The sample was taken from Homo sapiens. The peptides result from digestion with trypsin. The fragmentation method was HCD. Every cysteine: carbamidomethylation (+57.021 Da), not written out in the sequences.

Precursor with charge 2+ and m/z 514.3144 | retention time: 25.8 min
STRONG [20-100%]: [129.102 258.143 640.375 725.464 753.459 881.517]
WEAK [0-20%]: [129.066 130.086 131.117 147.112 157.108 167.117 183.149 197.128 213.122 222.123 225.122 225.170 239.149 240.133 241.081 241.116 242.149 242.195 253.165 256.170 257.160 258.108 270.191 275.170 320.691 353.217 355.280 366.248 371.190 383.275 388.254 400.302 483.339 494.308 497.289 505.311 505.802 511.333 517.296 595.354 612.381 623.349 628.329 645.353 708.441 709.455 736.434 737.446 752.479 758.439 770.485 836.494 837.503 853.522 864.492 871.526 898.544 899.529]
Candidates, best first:
#1 RIIQELQK: 99%
Modified residues: none | Error: -4.2 ppm | Bonds covered: 7 of 7 | Source protein: Probable tubulin polyglutamylase TTLL2 (TTLL2, Q9BWV7) | Protein positions: 578-585
Annotation:
y1-H2O+	129.102
y1-NH3+	130.086
y1+	147.112
IQ internal	242.149
a2+	242.195
b2-NH3+	253.165
b4++	256.170
y2-H2O+	257.160
QE internal	258.108
y2-NH3+	258.143
b2+	270.191
y2+	275.170
b5++	320.691
a3+	355.280
b3-NH3+	366.248
IQE internal	371.190
b3+	383.275
y3+	388.254
a4+	483.339
b4-NH3+	494.308
p-H2O++	505.311
p-NH3++	505.802
b4+	511.333
y4+	517.296
a5+	612.381
b5-NH3+	623.349
y5-NH3+	628.329
b5+	640.375
y5+	645.353
a6+	725.464
b6-NH3+	736.434
b6+	753.459
y6+	758.439
a7+	853.522
b7-NH3+	864.492
y7+	871.526
b7+	881.517